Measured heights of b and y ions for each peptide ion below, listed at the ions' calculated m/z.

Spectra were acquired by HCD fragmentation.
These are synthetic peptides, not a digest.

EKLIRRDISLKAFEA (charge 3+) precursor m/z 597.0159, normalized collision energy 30
mz:219.098 ab:161 (y(2))
mz:258.145 ab:32 (b(2))
mz:366.166 ab:129 (y(3))
mz:371.229 ab:32 (b(3))
mz:398.761 ab:81 (b(6)²⁺)
mz:456.275 ab:774 (b(7)²⁺)
mz:484.313 ab:16 (b(4))
mz:512.817 ab:48 (b(8)²⁺)
mz:556.333 ab:81 (b(9)²⁺)
mz:565.298 ab:32 (y(5))
mz:575.317 ab:32 (y(10)²⁺)
mz:612.875 ab:371 (b(10)²⁺)
mz:676.922 ab:919 (b(11)²⁺)
mz:712.441 ab:806 (b(12)²⁺)
mz:765.414 ab:48 (y(7))
mz:766.451 ab:64 (y(13)²⁺)
mz:785.975 ab:1000 (b(13)²⁺)
mz:850.496 ab:194 (b(14)²⁺)
mz:878.498 ab:97 (y(8))

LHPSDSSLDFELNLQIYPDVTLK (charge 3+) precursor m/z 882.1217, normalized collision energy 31
mz:147.113 ab:180 (y(1))
mz:251.150 ab:550 (b(2))
mz:260.197 ab:70 (y(2))
mz:361.245 ab:180 (y(3))
mz:418.232 ab:50 (y(7)²⁺)
mz:460.313 ab:210 (y(4))
mz:476.722 ab:80 (b(9)²⁺)
mz:550.262 ab:150 (b(5))
mz:614.778 ab:300 (b(11)²⁺)
mz:671.320 ab:190 (b(12)²⁺)
mz:672.393 ab:1000 (y(6))
mz:724.326 ab:80 (b(7))
mz:728.341 ab:150 (b(13)²⁺)
mz:784.883 ab:60 (b(14)²⁺)
mz:835.456 ab:940 (y(7))
mz:837.410 ab:150 (b(8))
mz:948.540 ab:630 (y(8))
mz:952.437 ab:450 (b(9))
mz:1076.599 ab:380 (y(9))
mz:1099.505 ab:260 (b(10))
mz:1189.683 ab:220 (y(10))
mz:1228.548 ab:620 (b(11))
mz:1303.726 ab:150 (y(11))
mz:1341.632 ab:140 (b(12))
mz:1455.675 ab:150 (b(13))

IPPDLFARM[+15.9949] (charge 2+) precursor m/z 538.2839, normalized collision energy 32
mz:166.053 ab:20 (y(1))
mz:211.144 ab:110 (b(2))
mz:393.191 ab:20 (y(3))
mz:433.215 ab:190 (y(7)²⁺)
mz:481.742 ab:1000 (y(8)²⁺)
mz:540.260 ab:50 (y(4))
mz:653.344 ab:90 (y(5))
mz:768.371 ab:80 (y(6))
mz:865.424 ab:550 (y(7))
mz:962.476 ab:30 (y(8))

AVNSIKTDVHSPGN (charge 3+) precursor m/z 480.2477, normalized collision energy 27
mz:133.061 ab:110 (y(1))
mz:171.113 ab:260 (b(2))
mz:190.082 ab:10 (y(2))
mz:285.156 ab:30 (b(3))
mz:287.135 ab:250 (y(3))
mz:372.188 ab:10 (b(4))
mz:374.167 ab:90 (y(4))
mz:477.736 ab:40 (y(9)²⁺)
mz:511.226 ab:30 (y(5))
mz:533.288 ab:20 (b(10)²⁺)
mz:534.278 ab:50 (y(10)²⁺)
mz:576.804 ab:50 (b(11)²⁺)
mz:577.794 ab:140 (y(11)²⁺)
mz:610.294 ab:40 (y(6))
mz:634.815 ab:1000 (y(12)²⁺)
mz:653.841 ab:110 (b(13)²⁺)
mz:684.349 ab:70 (y(13)²⁺)
mz:725.321 ab:10 (y(7))
mz:826.369 ab:50 (y(8))
mz:829.441 ab:10 (b(8))
mz:954.464 ab:40 (y(9))

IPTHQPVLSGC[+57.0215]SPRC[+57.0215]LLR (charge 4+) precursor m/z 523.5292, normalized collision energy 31
mz:175.119 ab:80 (y(1))
mz:211.144 ab:23 (b(2))
mz:288.203 ab:11 (y(2))
mz:289.158 ab:80 (b(5)²⁺)
mz:337.685 ab:69 (b(6)²⁺)
mz:387.219 ab:46 (b(7)²⁺)
mz:407.739 ab:23 (y(6)²⁺)
mz:449.251 ab:34 (b(4))
mz:451.255 ab:11 (y(7)²⁺)
mz:505.603 ab:34 (y(13)³⁺)
mz:531.271 ab:34 (y(8)²⁺)
mz:559.781 ab:161 (y(9)²⁺)
mz:577.309 ab:149 (b(5))
mz:593.975 ab:115 (y(15)³⁺)
mz:603.298 ab:712 (y(10)²⁺)
mz:627.658 ab:46 (y(16)³⁺)
mz:639.319 ab:11 (b(12)²⁺)
mz:659.840 ab:1000 (y(11)²⁺)
mz:660.008 ab:299 (y(17)³⁺)
mz:709.374 ab:115 (y(12)²⁺)
mz:757.900 ab:965 (y(13)²⁺)
mz:773.430 ab:80 (b(7))
mz:821.929 ab:230 (y(14)²⁺)
mz:890.459 ab:34 (y(15)²⁺)

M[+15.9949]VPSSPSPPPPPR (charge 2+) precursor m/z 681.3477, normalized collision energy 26
mz:247.111 ab:250 (b(2))
mz:330.695 ab:60 (y(6)²⁺)
mz:344.164 ab:10 (b(3))
mz:369.224 ab:40 (y(3))
mz:422.737 ab:60 (y(8)²⁺)
mz:431.196 ab:20 (b(4))
mz:466.253 ab:60 (y(9)²⁺)
mz:518.228 ab:40 (b(5))
mz:558.296 ab:1000 (y(11)²⁺)
mz:563.330 ab:40 (y(5))
mz:607.830 ab:10 (y(12)²⁺)
mz:660.383 ab:170 (y(6))
mz:702.313 ab:30 (b(7))
mz:747.415 ab:20 (y(7))
mz:844.468 ab:350 (y(8))
mz:896.418 ab:10 (b(9))
mz:931.500 ab:60 (y(9))
mz:1018.532 ab:40 (y(10))
mz:1115.584 ab:700 (y(11))

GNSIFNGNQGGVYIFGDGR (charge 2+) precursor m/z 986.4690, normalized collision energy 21
mz:172.072 ab:20 (b(2))
mz:175.119 ab:50 (y(1))
mz:232.140 ab:320 (y(2))
mz:259.104 ab:150 (b(3))
mz:347.167 ab:70 (y(3))
mz:372.188 ab:160 (b(4))
mz:404.189 ab:700 (y(4))
mz:519.256 ab:90 (b(5))
mz:551.257 ab:1000 (y(5))
mz:633.299 ab:70 (b(6))
mz:664.341 ab:400 (y(6))
mz:690.321 ab:40 (b(7))
mz:727.345 ab:50 (y(14)²⁺)
mz:800.879 ab:280 (y(15)²⁺)
mz:804.363 ab:50 (b(8))
mz:827.405 ab:670 (y(7))
mz:857.421 ab:80 (y(16)²⁺)
mz:900.937 ab:120 (y(17)²⁺)
mz:926.473 ab:90 (y(8))
mz:932.422 ab:120 (b(9))
mz:983.495 ab:170 (y(9))
mz:989.444 ab:30 (b(10))
mz:1040.516 ab:510 (y(10))
mz:1046.465 ab:40 (b(11))
mz:1145.533 ab:130 (b(12))
mz:1168.575 ab:200 (y(11))
mz:1282.617 ab:100 (y(12))
mz:1308.597 ab:70 (b(13))
mz:1339.639 ab:290 (y(13))
mz:1421.681 ab:170 (b(14))
mz:1453.682 ab:320 (y(14))
mz:1568.749 ab:80 (b(15))
mz:1600.750 ab:250 (y(15))
mz:1713.834 ab:10 (y(16))
mz:1740.798 ab:30 (b(17))

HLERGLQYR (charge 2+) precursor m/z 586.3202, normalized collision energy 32
mz:175.119 ab:1000 (y(1))
mz:251.150 ab:845 (b(2))
mz:380.193 ab:144 (b(3))
mz:396.727 ab:752 (y(6)²⁺)
mz:417.733 ab:299 (b(7)²⁺)
mz:461.249 ab:258 (y(7)²⁺)
mz:499.264 ab:144 (b(8)²⁺)
mz:517.791 ab:289 (y(8)²⁺)
mz:536.294 ab:124 (b(4))
mz:636.346 ab:598 (y(5))
mz:792.448 ab:144 (y(6))
mz:834.458 ab:361 (b(7))
mz:997.521 ab:423 (b(8))

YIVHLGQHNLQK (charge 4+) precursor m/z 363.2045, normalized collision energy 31
mz:147.113 ab:790 (y(1))
mz:275.171 ab:290 (y(2))
mz:277.155 ab:200 (b(2))
mz:320.182 ab:270 (y(5)²⁺)
mz:358.865 ab:1000 (y(9)³⁺)
mz:384.212 ab:40 (y(6)²⁺)
mz:388.255 ab:260 (y(3))
mz:391.888 ab:210 (y(10)³⁺)
mz:392.549 ab:60 (b(10)³⁺)
mz:412.722 ab:420 (y(7)²⁺)
mz:469.264 ab:540 (y(8)²⁺)
mz:474.756 ab:50 (b(8)²⁺)
mz:502.298 ab:540 (y(4))
mz:513.282 ab:100 (b(4))
mz:531.778 ab:60 (b(9)²⁺)
mz:537.794 ab:750 (y(9)²⁺)
mz:587.328 ab:120 (y(10)²⁺)
mz:639.357 ab:400 (y(5))
mz:811.446 ab:50 (b(7))
mz:824.437 ab:620 (y(7))
mz:937.521 ab:300 (y(8))

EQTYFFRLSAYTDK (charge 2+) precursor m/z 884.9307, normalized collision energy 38
mz:147.113 ab:950 (y(1))
mz:258.108 ab:630 (b(2))
mz:262.140 ab:1000 (y(2))
mz:359.156 ab:210 (b(3))
mz:363.187 ab:640 (y(3))
mz:522.219 ab:50 (b(4))
mz:526.251 ab:220 (y(4))
mz:597.288 ab:160 (y(5))
mz:669.288 ab:50 (b(5))
mz:684.320 ab:120 (y(6))
mz:705.856 ab:40 (y(11)²⁺)
mz:756.380 ab:30 (y(12)²⁺)
mz:797.404 ab:90 (y(7))
mz:820.409 ab:40 (y(13)²⁺)
mz:953.505 ab:90 (y(8))
mz:972.457 ab:200 (b(7))
mz:1100.573 ab:190 (y(9))
mz:1172.573 ab:80 (b(9))
mz:1243.611 ab:220 (b(10))
mz:1247.642 ab:330 (y(10))
mz:1406.674 ab:130 (b(11))
mz:1410.705 ab:210 (y(11))
mz:1507.722 ab:50 (b(12))
mz:1511.753 ab:290 (y(12))
mz:1622.749 ab:140 (b(13))

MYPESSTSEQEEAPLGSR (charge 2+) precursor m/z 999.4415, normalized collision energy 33
mz:175.119 ab:70 (y(1))
mz:262.151 ab:50 (y(2))
mz:295.111 ab:130 (b(2))
mz:319.172 ab:190 (y(3))
mz:392.164 ab:20 (b(3))
mz:432.257 ab:40 (y(4))
mz:521.206 ab:30 (b(4))
mz:529.309 ab:820 (y(5))
mz:600.346 ab:480 (y(6))
mz:729.389 ab:280 (y(7))
mz:852.390 ab:1000 (y(16)²⁺)
mz:858.432 ab:330 (y(8))
mz:933.921 ab:100 (y(17)²⁺)
mz:986.490 ab:360 (y(9))
mz:1115.533 ab:260 (y(10))
mz:1140.451 ab:20 (b(10))
mz:1202.565 ab:470 (y(11))
mz:1303.612 ab:250 (y(12))
mz:1390.645 ab:210 (y(13))
mz:1477.677 ab:310 (y(14))
mz:1606.719 ab:60 (y(15))
mz:1703.772 ab:100 (y(16))